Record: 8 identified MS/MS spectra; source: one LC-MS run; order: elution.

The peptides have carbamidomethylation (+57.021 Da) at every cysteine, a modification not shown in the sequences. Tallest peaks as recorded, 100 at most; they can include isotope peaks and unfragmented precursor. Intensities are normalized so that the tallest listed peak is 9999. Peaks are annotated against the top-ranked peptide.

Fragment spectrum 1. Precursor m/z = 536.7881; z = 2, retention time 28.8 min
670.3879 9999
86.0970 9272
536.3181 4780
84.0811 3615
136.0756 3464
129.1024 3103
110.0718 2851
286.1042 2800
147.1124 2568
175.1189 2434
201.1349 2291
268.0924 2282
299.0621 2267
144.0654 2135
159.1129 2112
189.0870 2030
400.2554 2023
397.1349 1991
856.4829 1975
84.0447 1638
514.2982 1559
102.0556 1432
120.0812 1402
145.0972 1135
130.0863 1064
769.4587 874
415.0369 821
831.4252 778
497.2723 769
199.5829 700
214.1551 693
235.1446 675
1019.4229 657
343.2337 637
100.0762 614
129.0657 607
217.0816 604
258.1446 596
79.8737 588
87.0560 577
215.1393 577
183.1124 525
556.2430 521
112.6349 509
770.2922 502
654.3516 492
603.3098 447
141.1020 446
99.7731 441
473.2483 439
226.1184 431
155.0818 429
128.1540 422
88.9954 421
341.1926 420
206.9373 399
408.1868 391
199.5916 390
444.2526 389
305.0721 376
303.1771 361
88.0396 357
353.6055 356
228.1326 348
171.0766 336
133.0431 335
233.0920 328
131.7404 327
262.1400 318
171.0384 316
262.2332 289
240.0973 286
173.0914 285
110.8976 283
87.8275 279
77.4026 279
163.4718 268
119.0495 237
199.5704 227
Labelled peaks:
147.1124 → y1 +K
343.2337 → y3 +PV
400.2554 → y4 +G
514.2982 → y5 +N
670.3879 → y7 +GV
769.4587 → y8 +V
856.4829 → y9 +S
217.0816 → b2 +DT
129.1024 → y1-H2O
130.0863 → y1-NH3
497.2723 → y5-NH3
286.1042 → b3-H2O
88.0396 → a1
189.0870 → a2
84.0811 → imm. K-NH3
87.0560 → imm. N
Rank 1: DTSVGVNGPVK
Estimated confidence: confident, 99%
Cleavages seen: 7 of 10

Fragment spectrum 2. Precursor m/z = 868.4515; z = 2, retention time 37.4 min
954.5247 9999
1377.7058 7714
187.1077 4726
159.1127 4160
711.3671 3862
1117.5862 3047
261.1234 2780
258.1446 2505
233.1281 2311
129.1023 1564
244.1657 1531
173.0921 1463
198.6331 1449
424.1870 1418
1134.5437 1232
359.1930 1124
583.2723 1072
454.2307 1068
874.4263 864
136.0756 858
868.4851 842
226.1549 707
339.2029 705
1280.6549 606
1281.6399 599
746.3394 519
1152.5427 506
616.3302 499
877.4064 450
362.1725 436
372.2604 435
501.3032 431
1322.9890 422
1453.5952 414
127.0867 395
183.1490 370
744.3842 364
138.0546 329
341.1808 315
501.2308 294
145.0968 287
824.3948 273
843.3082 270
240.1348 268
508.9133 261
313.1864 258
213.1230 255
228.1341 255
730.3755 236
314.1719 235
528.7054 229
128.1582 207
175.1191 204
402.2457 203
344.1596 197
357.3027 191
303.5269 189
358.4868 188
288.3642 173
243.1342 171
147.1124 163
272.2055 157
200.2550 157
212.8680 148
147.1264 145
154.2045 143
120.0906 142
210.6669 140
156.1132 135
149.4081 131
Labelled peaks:
147.1124 → y1 +K
244.1657 → y2 +P
372.2604 → y3 +K
501.3032 → y4 +E
616.3302 → y5 +D
744.3842 → y6 +Q
954.5247 → y8 +PI
1117.5862 → y9 +Y
1280.6549 → y10 +Y
1377.7058 → y11 +P
187.1077 → b2 +SV
258.1446 → b3 +A
359.1930 → b4 +T
129.1023 → y1-H2O
226.1549 → y2-H2O
240.1348 → b3-H2O
341.1808 → b4-H2O
159.1127 → a2
145.0968 → AT-CO internal
173.0921 → AT internal
233.1281 → PY-CO internal
261.1234 → PY internal
339.2029 → PIQ internal
344.1596 → TPY-H2O internal
362.1725 → TPY internal
424.1870 → PYY internal
454.2307 → PIQD internal
501.2308 → QDEK internal
583.2723 → PIQDE internal
711.3671 → PIQDEK internal
136.0756 → imm. Y
Rank 1: SVATPYYPIQDEKPK
Estimated confidence: confident, 99%
Cleavages seen: 12 of 14

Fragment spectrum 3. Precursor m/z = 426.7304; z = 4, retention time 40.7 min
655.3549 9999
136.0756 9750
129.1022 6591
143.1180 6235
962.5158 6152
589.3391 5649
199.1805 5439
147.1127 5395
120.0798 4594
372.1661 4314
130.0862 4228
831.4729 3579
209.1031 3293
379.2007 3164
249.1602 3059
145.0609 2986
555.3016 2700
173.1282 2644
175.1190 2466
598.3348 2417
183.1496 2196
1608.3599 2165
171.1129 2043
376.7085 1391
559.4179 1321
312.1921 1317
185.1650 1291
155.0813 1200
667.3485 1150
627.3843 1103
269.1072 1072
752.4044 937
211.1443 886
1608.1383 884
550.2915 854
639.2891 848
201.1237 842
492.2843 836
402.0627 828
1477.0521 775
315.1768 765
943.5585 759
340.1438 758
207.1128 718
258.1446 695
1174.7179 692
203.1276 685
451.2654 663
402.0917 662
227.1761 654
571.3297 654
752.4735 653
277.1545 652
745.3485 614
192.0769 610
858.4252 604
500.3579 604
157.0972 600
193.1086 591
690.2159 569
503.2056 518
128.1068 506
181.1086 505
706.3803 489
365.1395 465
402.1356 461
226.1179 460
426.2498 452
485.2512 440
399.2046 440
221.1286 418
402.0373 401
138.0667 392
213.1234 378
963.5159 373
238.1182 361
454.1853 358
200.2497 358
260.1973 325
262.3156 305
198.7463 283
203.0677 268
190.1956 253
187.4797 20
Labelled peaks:
147.1127 → y1 +K
379.2007 → y3 +TM
492.2843 → y4 +I
589.3391 → y5 +P
831.4729 → y7 +NK
962.5158 → y8 +M
550.2915 → y9²⁺ +H
145.0609 → b2 +SG
258.1446 → b3 +L
129.1022 → y1-H2O
130.0862 → y1-NH3
571.3297 → y5-H2O
312.1921 → PIT internal
340.1438 → AHM internal
372.1661 → YAH internal
454.1853 → AHMN internal
485.2512 → IYAH internal
503.2056 → YAHM internal
136.0756 → imm. Y
963.5159 → y8 iso1
Rank 1: SGLIYAHMNKPITMK
Estimated confidence: confident, 99%
Cleavages seen: 9 of 14
Probably co-isolated: TPGFLYR, 2+, precursor 427.23. Ions: y1 175.1190, y3 451.2654, y4 598.3348, y5 655.3549, y6 752.4044

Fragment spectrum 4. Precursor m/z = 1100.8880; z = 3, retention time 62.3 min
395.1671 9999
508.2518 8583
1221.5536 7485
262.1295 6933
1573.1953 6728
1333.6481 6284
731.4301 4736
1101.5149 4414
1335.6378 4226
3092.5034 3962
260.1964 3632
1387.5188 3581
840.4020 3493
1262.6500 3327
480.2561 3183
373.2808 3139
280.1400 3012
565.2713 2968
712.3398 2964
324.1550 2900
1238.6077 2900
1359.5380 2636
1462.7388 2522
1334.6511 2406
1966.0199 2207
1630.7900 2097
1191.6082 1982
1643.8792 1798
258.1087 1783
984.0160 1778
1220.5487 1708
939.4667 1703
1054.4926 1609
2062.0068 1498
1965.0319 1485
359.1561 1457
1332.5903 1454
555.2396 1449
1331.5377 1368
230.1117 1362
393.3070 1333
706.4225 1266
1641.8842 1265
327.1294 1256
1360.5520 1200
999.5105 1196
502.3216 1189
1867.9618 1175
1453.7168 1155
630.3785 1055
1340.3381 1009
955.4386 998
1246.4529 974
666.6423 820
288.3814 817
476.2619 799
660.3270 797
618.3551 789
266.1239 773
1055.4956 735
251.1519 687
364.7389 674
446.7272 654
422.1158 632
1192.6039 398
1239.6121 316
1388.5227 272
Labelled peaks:
260.1964 → y2 +LK
373.2808 → y3 +L
502.3216 → y4 +E
630.3785 → y5 +Q
731.4301 → y6 +T
1262.6500 → y12
1462.7388 → y14 +EA
3092.5034 → y29
280.1400 → b3 +HAA
395.1671 → b4 +D
508.2518 → b5 +L
565.2713 → b6 +G
712.3398 → b7 +F
840.4020 → b8 +Q
939.4667 → b9 +V
1054.4926 → b10 +D
1238.6077 → b12 +AL
262.1295 → b3-H2O
480.2561 → a5
230.1117 → TQ internal
258.1087 → QE internal
359.1561 → TQE internal
1055.4956 → b10 iso1
1239.6121 → b12 iso1
Rank 1: HAADLGFQVDALSERLDEAGGSTTQTQELLK
Estimated confidence: confident, 99%
Cleavages seen: 17 of 30

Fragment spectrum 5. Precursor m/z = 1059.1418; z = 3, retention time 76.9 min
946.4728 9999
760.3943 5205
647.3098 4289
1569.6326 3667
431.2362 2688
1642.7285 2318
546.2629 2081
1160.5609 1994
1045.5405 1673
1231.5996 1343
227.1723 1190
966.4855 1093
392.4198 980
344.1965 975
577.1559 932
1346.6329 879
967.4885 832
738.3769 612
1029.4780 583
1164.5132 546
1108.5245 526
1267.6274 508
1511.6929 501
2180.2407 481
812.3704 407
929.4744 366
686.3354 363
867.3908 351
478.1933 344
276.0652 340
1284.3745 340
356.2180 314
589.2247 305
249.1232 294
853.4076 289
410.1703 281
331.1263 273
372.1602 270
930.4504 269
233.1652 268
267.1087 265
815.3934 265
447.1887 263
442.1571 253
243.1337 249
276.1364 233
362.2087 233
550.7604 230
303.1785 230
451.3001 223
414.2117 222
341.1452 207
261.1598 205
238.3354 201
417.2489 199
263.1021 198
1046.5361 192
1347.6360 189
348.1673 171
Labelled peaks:
303.1785 → y2 +QR
431.2362 → y3 +Q
546.2629 → y4 +D
647.3098 → y5 +T
760.3943 → y6 +L
946.4728 → y7 +W
1045.5405 → y8 +V
1160.5609 → y9 +D
1231.5996 → y10 +A
1346.6329 → y11 +D
227.1723 → b2 +LI
356.2180 → b3 +E
686.3354 → b6 +SQD
1108.5245 → b9 +FFQ
414.2117 → y3-NH3
815.3934 → b7-H2O
243.1337 → IE internal
263.1021 → DF internal
276.0652 → DC internal
276.1364 → FQ internal
331.1263 → SQD internal
410.1703 → DFF internal
447.1887 → LM(ox)AD internal
478.1933 → SQDF internal
1046.5361 → y8 iso1
1347.6360 → y11 iso1
Rank 1: LIESQDFFQLM(ox)ADCDDADVWLTDQQR
Estimated confidence: confident, 99%
Cleavages seen: 14 of 25

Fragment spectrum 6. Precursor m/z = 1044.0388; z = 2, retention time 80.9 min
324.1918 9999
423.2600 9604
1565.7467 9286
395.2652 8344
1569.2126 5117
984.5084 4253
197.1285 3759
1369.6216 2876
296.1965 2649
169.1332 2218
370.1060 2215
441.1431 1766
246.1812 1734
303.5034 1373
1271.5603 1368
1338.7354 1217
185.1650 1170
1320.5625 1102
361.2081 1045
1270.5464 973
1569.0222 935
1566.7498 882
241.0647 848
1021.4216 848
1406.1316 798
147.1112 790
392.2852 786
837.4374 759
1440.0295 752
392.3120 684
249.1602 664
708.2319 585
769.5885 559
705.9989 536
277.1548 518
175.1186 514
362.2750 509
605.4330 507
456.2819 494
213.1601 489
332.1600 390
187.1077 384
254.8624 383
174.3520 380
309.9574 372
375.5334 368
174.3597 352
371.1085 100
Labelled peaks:
147.1112 → y1 +K
246.1812 → y2 +V
361.2081 → y3 +D
837.4374 → y7
1270.5464 → y11
1369.6216 → y12 +V
1565.7467 → y14 +PV
324.1918 → b3 +(pyro)-QVL
423.2600 → b4 +V
456.2819 → y4-H2O
296.1965 → a3
395.2652 → a4
169.1332 → VP-CO internal
185.1650 → VL-CO internal
187.1077 → VS internal
197.1285 → VP internal
213.1601 → VL internal
1271.5603 → y11 iso1
1566.7498 → y14 iso1
Rank 1: (pyro)-QVLVVPVVSACDEYAIDVK
Estimated confidence: confident, 99%
Cleavages seen: 9 of 18

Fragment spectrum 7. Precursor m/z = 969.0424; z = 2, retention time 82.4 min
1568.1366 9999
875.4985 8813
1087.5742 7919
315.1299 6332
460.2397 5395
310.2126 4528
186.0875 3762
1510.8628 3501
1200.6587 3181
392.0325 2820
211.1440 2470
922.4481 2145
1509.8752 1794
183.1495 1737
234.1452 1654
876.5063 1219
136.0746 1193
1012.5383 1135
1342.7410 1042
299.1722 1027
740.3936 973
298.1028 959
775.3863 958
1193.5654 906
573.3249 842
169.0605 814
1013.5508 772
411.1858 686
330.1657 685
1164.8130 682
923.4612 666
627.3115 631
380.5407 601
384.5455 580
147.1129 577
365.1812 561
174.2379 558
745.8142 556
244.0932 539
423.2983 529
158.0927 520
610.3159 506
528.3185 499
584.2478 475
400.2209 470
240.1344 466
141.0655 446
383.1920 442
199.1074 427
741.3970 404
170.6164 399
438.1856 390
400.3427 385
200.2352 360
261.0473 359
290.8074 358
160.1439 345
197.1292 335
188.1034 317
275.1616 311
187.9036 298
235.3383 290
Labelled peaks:
147.1129 → y1 +K
875.4985 → y8
1087.5742 → y10 +PD
1200.6587 → y11 +I
1509.8752 → y14 +PIV
186.0875 → b2 +AN
315.1299 → b3 +E
169.0605 → b2-NH3
298.1028 → b3-NH3
411.1858 → b4-NH3
158.0927 → a2
310.2126 → PIV internal
383.1920 → DPLG internal
423.2983 → IPIV internal
528.3185 → PLGFI internal
627.3115 → PDPLGF internal
876.5063 → y8 iso1
Rank 1: ANEIPIVIPDPLGFISNK
Estimated confidence: fairly confident, 90%
Cleavages seen: 7 of 17

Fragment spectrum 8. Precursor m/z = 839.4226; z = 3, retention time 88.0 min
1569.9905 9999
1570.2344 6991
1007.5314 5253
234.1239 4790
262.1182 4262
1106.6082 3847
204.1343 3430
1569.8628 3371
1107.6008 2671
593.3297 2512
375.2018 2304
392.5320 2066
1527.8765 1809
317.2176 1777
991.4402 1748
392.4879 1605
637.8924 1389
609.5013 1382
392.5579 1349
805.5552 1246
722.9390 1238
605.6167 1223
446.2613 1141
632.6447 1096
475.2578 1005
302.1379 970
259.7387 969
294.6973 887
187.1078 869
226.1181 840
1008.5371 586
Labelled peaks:
204.1343 → y2 +GK
317.2176 → y3 +L
446.2613 → y4 +E
593.3297 → y5 +F
1007.5314 → y9
1106.6082 → y10 +V
262.1182 → b2 +NF
375.2018 → b3 +L
187.1078 → y2-NH3
234.1239 → a2
475.2578 → DLVF internal
1008.5371 → y9 iso1
Rank 1: NFLEKDNEFSSVVSDLVFELGK
Estimated confidence: fairly confident, 90%
Cleavages seen: 8 of 21

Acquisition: Source species: Schistosoma mansoni. The enzyme used for digestion was trypsin.